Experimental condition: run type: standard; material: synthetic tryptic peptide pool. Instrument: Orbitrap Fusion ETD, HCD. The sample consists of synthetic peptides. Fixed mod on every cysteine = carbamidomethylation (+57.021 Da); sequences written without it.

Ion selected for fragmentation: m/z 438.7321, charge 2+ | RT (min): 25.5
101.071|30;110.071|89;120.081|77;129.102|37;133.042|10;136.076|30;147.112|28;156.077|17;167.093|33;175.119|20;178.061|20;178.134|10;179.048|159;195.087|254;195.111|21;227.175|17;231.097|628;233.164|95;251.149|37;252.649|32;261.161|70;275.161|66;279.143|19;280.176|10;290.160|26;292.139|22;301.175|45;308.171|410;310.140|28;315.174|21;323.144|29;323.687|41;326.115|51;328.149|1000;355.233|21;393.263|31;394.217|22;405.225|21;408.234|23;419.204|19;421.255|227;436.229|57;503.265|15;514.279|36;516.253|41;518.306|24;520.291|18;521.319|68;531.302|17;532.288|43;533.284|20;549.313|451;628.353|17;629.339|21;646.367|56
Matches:
  GHLLQPPD (confident, 99%)
Modifications: none
Chemical formula: C39H61N11O12
Precursor error: -0.5 ppm
Share of listed intensity explained: 78%
Cleavages seen: 5 of 7
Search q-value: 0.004
Specificity: one end was not made by the enzyme
Peak annotations: {"101.071": "immonium Q", "110.071": "immonium H", "167.093": "a2", "195.087": "b2", "195.111": "int. PP", "227.175": "int. LL", "231.097": "y2", "251.149": "int. HL", "275.161": "b5 2+", "280.176": "a3", "290.160": "b3-H2O", "308.171": "b3", "310.140": "y3-H2O", "315.174": "b6-NH3 2+", "323.687": "b6 2+", "328.149": "y3", "355.233": "int. LLQ", "393.263": "a4", "421.255": "b4", "521.319": "a5", "531.302": "b5-H2O", "532.288": "b5-NH3", "533.284": "b5-NH3 iso1", "549.313": "b5", "628.353": "b6-H2O", "629.339": "b6-NH3", "646.367": "b6"}